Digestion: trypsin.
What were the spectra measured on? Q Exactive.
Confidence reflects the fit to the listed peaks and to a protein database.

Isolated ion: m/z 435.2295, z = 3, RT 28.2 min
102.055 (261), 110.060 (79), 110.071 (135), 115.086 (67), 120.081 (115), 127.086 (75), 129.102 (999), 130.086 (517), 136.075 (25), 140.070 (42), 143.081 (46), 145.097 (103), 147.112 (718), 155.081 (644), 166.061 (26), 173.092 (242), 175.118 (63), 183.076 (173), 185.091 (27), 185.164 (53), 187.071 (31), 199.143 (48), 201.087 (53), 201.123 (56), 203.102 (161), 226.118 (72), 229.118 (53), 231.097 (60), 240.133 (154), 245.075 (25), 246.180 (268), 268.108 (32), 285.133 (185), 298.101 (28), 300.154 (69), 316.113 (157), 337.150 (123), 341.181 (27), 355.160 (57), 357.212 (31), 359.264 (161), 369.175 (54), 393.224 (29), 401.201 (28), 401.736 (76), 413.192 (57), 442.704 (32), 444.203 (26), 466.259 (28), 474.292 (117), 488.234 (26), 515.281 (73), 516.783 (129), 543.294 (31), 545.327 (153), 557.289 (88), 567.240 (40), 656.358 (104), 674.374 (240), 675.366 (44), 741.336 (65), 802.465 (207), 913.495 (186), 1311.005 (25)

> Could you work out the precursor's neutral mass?
From (m/z − 1.00728) × 3 we get 1302.667 Da.

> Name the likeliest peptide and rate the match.
EAATEKEADLVK (99%)

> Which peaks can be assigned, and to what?
102.055 is a(1) | 115.086 is int. AA-CO | 129.102 is y(1)-H2O | 130.086 is y(1)-NH3 | 143.081 is int. AA | 147.112 is y(1) | 173.092 is a(2) | 183.076 is b(2)-H2O | 187.071 is int. AD | 201.087 is b(2) | 201.123 is int. DL-CO | 203.102 is int. TE-CO | 229.118 is int. DL | 231.097 is int. TE | 246.180 is y(2) | 298.101 is int. EAD-H2O | 300.154 is int. ADL | 316.113 is int. EAD | 355.160 is b(4)-H2O | 359.264 is y(3) | 393.224 is y(7)-NH3^2+ | 401.736 is y(7)^2+ | 466.259 is y(8)^2+ | 474.292 is y(4) | 488.234 is int. TEKE | 516.783 is y(9)^2+ | 543.294 is y(10)-H2O^2+ | 545.327 is y(5) | 656.358 is y(6)-H2O | 674.374 is y(6) | 741.336 is b(7)-H2O | 802.465 is y(7) | 913.495 is y(8)-H2O

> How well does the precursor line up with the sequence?
Using the theoretical m/z of 435.2295, one obtains an error of 0.0 ppm.

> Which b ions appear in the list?
b2.